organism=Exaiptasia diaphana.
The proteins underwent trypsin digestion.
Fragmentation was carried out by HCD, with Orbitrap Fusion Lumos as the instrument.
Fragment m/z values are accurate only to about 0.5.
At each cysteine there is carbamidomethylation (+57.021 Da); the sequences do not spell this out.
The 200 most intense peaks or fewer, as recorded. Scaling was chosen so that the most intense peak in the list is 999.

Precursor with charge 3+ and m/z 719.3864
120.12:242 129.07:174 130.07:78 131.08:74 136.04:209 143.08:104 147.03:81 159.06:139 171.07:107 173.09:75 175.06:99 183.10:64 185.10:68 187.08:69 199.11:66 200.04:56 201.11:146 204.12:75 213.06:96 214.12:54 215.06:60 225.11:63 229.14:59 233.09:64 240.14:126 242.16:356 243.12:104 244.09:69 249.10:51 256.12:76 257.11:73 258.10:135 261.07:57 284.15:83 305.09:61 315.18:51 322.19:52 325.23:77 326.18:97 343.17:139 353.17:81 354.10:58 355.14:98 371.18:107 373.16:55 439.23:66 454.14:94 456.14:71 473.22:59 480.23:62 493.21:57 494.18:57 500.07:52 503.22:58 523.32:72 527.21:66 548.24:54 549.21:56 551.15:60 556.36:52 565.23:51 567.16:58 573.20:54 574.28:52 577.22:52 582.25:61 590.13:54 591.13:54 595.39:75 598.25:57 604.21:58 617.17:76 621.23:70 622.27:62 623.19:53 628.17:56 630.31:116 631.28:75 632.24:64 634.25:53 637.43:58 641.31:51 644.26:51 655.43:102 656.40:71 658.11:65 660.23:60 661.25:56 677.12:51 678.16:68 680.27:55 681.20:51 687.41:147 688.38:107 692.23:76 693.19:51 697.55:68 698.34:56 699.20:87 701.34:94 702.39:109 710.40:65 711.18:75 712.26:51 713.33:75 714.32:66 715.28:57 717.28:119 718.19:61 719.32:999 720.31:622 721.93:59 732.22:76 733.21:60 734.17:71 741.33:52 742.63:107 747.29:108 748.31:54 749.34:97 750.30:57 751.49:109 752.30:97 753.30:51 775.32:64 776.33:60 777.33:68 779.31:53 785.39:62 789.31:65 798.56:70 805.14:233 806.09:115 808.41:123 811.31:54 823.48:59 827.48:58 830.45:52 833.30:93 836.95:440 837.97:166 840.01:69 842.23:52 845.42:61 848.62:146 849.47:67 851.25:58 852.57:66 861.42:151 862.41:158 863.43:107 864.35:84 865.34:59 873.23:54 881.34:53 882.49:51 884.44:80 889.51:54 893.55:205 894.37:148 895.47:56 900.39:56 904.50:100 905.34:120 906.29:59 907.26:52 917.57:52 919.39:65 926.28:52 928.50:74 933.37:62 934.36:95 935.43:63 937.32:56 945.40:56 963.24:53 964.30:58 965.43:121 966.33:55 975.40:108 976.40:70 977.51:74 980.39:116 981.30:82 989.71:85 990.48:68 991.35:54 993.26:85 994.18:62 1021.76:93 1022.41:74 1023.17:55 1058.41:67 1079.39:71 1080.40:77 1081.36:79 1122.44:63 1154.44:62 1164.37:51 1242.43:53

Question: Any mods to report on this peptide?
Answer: Yes, this peptide has oxidation on M12.

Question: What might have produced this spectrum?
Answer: IGSLIGLEGGHM(ox)IDSSLATLR, probability 0.99

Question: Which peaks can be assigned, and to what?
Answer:
  175.06 y1
  747.29 y7
  862.41 y8
  975.40 y9
  687.41 y13++
  808.41 y15++
  836.95 y16++
  893.55 y17++
  171.07 b2
  258.10 b3
  371.18 b4 or y3-H2O
  748.31 y7 13C
  863.43 y8 13C
  976.40 y9 13C

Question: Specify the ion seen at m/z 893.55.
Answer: The peak at m/z 893.55 comes from y17++, that is, the last 17 residues (IGLEGGHMIDSSLATLR), charge 2+.

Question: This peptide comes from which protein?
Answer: Dipeptidase (A0A913X2U5), residues 145 to 165.

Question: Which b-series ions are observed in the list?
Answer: b2 and b3.

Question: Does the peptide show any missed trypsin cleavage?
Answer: No missed cleavages.